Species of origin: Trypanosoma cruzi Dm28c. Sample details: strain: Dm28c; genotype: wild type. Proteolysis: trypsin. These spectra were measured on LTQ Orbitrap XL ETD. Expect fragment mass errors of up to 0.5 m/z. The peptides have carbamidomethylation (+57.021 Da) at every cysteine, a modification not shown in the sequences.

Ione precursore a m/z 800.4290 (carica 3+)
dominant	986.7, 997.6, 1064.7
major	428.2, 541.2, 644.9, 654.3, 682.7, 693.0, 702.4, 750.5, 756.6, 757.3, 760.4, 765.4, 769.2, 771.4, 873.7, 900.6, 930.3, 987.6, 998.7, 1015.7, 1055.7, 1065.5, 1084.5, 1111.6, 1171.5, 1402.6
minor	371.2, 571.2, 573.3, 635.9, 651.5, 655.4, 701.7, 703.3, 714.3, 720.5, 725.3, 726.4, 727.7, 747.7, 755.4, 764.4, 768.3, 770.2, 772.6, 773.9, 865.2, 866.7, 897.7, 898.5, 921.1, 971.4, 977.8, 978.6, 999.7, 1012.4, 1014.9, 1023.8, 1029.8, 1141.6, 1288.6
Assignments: 371.2 y(3) +VPR, 428.2 y(4) +G, 541.2 y(5) +I, 654.3 y(6) +I, 900.6 y(8) +VF, 997.6 y(9) +P, 1111.6 y(10) +N, 1012.4 b(10), 1141.6 b(11) +E, 571.2 b(11)^2, 1288.6 b(12) +F, 644.9 b(12)^2, 1402.6 b(13) +N, 750.5 b(14)^2 +P, 873.7 b(16)^2 +VF, 930.3 b(17)^2 +I, 986.7 b(18)^2 +I, 1014.9 b(19)^2 +G, 1064.7 b(20)^2 +V, 635.9 b(12)-H2O^2, 693.0 b(13)-H2O^2, 1055.7 b(20)-H2O^2, 998.7 y(9) isotope
Candidates: {"ATARPTGDLEEFNPVFIIGVPR": 0.99}
Molecular formula: C109H171N29O32 | Calculated mass: 2398.2645 Da | Precursor error: +0.3 ppm | Protein: Fatty acyl CoA synthetase 2 (TCDM_06209, V5AX22) | Position in protein: 350-371 | Measured neutral mass: 2398.265 Da